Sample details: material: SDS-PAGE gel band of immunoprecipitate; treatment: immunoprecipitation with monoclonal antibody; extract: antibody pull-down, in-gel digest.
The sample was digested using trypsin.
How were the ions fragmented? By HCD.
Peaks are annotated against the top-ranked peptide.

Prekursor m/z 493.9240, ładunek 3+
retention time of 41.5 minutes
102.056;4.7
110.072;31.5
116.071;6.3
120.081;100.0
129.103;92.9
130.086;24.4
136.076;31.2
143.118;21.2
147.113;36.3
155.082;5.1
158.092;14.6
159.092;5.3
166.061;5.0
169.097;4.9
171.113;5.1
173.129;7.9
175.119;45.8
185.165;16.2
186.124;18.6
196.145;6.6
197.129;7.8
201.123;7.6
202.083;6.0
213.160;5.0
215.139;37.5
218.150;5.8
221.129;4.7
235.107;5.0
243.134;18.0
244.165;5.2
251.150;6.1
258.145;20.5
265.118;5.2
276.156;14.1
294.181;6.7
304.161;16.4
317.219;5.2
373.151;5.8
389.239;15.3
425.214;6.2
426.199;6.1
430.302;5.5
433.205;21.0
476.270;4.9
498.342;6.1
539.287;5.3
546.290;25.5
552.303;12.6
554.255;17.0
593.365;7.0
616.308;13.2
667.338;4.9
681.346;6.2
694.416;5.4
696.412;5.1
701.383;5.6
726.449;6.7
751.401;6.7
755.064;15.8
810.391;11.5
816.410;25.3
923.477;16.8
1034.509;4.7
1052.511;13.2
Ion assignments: y1 at 147.113, y2 at 276.156, y3 at 389.239, y4 at 552.303, y5 at 681.346, y6 at 810.391, y7 at 923.477, y8 at 1052.511, b2 at 243.134, y1-H2O at 129.103, y1-NH3 at 130.086, y2-H2O at 258.145, y8-H2O at 1034.509, b5-H2O at 539.287, a2 at 215.139, imm(E) at 102.056, imm(Y) at 136.076
ID: LEGKELEEYLEK
Match probability: 99%
PTMs: none
Formula: C66H106N14O24
Monoisotopic mass: 1478.7504 Da
Explained intensity: 39%
Bonds covered: 9 of 11
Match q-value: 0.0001
Protein match: Cleavage and polyadenylation specificity factor subunit 2 (CPSF2, Q9P2I0)
Protein positions: 387-398
Measured neutral mass: 1478.750 Da
Order taken from the database: L1-E2, G3-K4